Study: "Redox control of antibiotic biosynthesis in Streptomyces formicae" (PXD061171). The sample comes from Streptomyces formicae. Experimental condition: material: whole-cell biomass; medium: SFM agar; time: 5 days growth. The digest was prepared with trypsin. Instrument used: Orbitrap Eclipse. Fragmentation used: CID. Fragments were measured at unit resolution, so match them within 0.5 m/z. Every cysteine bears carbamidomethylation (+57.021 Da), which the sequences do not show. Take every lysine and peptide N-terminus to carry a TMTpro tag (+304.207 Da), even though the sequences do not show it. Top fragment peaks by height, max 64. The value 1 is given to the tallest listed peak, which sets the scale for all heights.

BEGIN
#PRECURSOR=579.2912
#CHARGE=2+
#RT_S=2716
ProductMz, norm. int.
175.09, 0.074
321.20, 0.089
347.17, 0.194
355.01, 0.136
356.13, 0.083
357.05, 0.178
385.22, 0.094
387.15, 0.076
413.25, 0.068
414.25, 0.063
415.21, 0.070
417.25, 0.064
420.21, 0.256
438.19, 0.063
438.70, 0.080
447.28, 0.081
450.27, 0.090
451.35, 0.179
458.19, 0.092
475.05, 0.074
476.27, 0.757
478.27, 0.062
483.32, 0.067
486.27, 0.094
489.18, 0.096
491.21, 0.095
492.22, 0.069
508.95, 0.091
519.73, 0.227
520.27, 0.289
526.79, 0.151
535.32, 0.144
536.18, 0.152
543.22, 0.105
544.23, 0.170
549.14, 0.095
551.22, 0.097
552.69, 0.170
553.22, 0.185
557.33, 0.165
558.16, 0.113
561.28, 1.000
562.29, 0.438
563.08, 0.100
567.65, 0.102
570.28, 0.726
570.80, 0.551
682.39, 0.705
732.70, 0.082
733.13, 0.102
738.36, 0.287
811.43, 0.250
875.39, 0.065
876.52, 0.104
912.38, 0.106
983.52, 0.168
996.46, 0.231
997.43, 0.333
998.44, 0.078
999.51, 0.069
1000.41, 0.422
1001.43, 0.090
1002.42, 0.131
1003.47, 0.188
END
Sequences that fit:
#1 DFDETAR (99%)
Elemental formula: C43[13C]7H77N11[15N]2O18
Calculated monoisotopic mass: 1156.5685 Da
Cleavages seen: 5 of 6
Species: Streptomyces formicae
Precursor neutral mass: 1156.568 Da
Residues whose order the peaks leave open: F2-D3
Identified fragments: 476.27 (y4) | 570.28 (prec-H2O^2) | 682.39 (b3) | 738.36 (y6) | 420.21 (b1) | 811.43 (b4) | 347.17 (y3) | 983.52 (b6) | 912.38 (b5) | 175.09 (y1)